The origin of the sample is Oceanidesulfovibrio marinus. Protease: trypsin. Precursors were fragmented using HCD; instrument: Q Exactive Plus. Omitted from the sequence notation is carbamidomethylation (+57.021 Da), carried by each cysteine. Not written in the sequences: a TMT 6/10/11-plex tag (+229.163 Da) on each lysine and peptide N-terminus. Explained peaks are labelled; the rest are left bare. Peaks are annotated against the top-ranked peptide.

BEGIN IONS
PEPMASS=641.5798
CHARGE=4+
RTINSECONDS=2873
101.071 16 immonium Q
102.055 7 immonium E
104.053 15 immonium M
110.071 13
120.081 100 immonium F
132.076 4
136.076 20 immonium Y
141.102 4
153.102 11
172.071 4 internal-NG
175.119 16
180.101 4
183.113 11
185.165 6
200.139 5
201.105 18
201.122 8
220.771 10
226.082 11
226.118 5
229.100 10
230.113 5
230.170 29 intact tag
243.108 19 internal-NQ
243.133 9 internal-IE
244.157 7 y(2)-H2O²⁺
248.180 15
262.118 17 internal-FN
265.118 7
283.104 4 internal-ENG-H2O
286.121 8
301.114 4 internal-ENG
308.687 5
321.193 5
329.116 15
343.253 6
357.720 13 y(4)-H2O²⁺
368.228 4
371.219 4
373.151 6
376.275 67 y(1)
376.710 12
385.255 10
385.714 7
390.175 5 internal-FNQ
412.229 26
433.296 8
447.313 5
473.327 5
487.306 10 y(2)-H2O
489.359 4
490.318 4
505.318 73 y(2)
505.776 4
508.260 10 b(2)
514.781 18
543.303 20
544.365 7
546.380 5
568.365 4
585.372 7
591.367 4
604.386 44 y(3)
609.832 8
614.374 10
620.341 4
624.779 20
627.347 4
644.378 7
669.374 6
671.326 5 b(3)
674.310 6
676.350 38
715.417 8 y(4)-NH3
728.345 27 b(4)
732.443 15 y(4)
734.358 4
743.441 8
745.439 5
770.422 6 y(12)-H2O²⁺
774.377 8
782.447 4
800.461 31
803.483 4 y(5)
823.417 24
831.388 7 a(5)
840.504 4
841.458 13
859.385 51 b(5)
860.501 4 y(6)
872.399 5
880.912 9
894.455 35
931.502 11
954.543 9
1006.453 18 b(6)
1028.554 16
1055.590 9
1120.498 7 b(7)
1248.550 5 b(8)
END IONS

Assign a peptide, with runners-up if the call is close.
YDYGMFNQVIENGAQVEK - 0.99

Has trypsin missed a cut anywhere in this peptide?
No.

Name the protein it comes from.
Alpha-1,4 glucan phosphorylase (DQK91_00720, A0A6P1ZKK9), residues 170 to 187.

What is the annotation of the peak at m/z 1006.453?
For m/z 1006.453, the assignment is b(6): the first 6 residues (YDYGMF), charge 1+.

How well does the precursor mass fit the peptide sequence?
The mass error is +2.8 ppm, as the calculated m/z is 641.5780.